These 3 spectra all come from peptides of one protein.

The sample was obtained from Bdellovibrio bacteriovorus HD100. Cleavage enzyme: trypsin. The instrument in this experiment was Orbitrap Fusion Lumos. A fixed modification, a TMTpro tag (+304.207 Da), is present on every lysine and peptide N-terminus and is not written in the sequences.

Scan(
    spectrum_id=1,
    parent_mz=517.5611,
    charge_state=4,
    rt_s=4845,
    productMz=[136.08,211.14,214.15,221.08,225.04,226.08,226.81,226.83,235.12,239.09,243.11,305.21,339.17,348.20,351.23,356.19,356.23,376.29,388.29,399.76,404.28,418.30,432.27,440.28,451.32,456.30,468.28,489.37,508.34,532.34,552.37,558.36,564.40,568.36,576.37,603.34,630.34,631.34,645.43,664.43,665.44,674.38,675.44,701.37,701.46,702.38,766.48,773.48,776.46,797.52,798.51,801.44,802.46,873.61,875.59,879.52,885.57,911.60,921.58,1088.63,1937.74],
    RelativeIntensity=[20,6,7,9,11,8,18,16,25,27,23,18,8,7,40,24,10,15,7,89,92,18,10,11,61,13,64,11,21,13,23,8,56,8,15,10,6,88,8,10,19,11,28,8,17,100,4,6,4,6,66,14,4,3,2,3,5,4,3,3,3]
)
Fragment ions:
imm. Y	136.08
int. IP	211.14
int. PH	235.12
int. NQ	243.11
whole tag	305.21
int. IPH	348.20
y3^2	351.23
int. NQI	356.19
y4^2	399.76
a1	440.28
y1	451.32
y5^2	456.30
b1	468.28
y2	564.40
y7-NH3^2	568.36
a2	603.34
b2	631.34
a3	674.38
y3	701.46
b3	702.38
y4	798.51
b4	801.44
y5	911.60
Match: YYAVNQIIPHLK [confident]

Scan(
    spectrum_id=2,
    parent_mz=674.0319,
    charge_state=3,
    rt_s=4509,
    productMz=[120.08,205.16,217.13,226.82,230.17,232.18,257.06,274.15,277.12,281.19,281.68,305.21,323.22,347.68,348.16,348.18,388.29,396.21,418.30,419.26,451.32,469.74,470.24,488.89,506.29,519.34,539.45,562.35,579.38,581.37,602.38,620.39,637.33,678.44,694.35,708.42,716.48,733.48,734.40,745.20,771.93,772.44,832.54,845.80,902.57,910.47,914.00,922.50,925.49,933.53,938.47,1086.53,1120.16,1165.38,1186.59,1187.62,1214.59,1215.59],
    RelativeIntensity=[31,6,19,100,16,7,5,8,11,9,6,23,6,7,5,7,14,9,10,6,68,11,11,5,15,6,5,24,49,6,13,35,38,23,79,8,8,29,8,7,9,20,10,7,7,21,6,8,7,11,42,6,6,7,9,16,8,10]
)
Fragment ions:
imm. F	120.08
int. FE	277.12
y2-NH3^2	281.68
whole tag	305.21
b1	419.26
y1	451.32
b2	506.29
y2-NH3	562.35
y2	579.38
b3	637.33
y3	678.44
b4	694.35
a6	910.47
b6	938.47
a8	1186.59
b8	1214.59
b8 iso1	1215.59
Match: NSMGPFFEQVQK [confident]

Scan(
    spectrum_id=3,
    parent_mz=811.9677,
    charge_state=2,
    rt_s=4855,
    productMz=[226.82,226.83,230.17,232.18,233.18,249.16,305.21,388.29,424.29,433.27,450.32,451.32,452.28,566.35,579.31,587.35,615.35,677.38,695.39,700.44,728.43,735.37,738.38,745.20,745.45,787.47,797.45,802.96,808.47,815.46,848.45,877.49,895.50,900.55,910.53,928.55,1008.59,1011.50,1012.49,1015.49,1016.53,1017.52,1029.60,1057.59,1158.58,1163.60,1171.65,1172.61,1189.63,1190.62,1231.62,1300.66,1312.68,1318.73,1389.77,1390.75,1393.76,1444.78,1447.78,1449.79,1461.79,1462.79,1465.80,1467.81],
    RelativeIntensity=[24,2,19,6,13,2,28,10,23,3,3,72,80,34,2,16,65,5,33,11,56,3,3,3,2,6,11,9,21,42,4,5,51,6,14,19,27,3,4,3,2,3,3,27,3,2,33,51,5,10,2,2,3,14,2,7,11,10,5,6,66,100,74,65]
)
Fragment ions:
whole tag	305.21
a1	424.29
y1	451.32
b1	452.28
y2	566.35
a2	587.35
b2	615.35
y3-H2O	677.38
y3	695.39
a3	700.44
b3	728.43
a4	787.47
b4-H2O	797.45
parent-H2O^2	802.96
y4	808.47
b4	815.46
y5-H2O	877.49
y5	895.50
a5	900.55
b5-H2O	910.53
b5	928.55
y6	1008.59
a6	1029.60
b6	1057.59
y7	1171.65
b7	1172.61
Match: FYLSLEDK [confident]

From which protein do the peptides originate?
Protein translocase subunit SecA (secA, Q6MR29).

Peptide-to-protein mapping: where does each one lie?
YYAVNQIIPHLK (236-247), FYLSLEDK (573-580), NSMGPFFEQVQK (734-745).

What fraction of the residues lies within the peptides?
32 of 889 amino acid residues (4%).